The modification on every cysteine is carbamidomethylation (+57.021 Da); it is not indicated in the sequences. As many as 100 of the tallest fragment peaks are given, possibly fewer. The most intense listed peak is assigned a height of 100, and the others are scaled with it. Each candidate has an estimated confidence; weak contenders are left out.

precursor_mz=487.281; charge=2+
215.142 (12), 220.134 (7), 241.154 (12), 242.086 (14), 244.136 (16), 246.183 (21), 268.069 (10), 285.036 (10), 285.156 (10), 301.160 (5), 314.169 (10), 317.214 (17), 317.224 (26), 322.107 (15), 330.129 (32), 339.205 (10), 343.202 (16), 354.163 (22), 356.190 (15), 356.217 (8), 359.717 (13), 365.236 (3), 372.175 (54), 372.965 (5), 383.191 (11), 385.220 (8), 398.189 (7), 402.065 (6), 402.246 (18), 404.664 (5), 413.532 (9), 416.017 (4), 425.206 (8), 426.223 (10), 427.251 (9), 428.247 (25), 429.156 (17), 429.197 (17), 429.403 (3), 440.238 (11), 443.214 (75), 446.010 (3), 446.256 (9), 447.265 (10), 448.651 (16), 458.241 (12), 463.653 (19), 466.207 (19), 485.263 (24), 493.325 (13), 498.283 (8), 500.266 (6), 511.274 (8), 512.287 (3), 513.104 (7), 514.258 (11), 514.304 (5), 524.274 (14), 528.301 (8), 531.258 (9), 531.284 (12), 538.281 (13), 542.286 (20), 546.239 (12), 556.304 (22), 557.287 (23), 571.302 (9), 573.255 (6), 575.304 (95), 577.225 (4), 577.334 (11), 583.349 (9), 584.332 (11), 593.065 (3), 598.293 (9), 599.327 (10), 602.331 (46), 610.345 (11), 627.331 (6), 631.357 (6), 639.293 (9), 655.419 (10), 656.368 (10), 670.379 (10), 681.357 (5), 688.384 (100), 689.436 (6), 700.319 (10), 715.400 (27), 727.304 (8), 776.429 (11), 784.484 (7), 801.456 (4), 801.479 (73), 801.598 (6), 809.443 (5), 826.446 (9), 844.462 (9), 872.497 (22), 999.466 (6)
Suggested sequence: TAILEEAVK [99%]
Modifications: none
Formula: C43H76N10O15
Calculated mass: 972.5492 Da
Intensity explained: 42%
Cleavages seen: 7 of 8
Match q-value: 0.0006
Order not shown by the fragments: V8-K9
Interpreted peaks: y2+ at 246.18, y3+ at 317.21, internal EEA at 330.13, internal LEE-H2O at 354.16, internal ILE at 356.22, internal LEE at 372.18, internal AILE at 427.25, y4-H2O+ at 428.25, internal EEAV at 429.20, internal LEEA at 443.21, y4+ at 446.26, b5+ at 528.30, y5-H2O+ at 557.29, y5+ at 575.30, y6-H2O+ at 670.38, y6+ at 688.38, y7+ at 801.48, b8-H2O+ at 809.44, y8+ at 872.50

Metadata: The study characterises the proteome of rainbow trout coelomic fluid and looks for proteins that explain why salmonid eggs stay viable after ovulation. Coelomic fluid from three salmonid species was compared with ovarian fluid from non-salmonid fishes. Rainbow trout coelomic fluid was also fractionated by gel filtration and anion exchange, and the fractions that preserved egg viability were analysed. Proteins were subjected to digestion with trypsin. The data come from timsTOF Pro.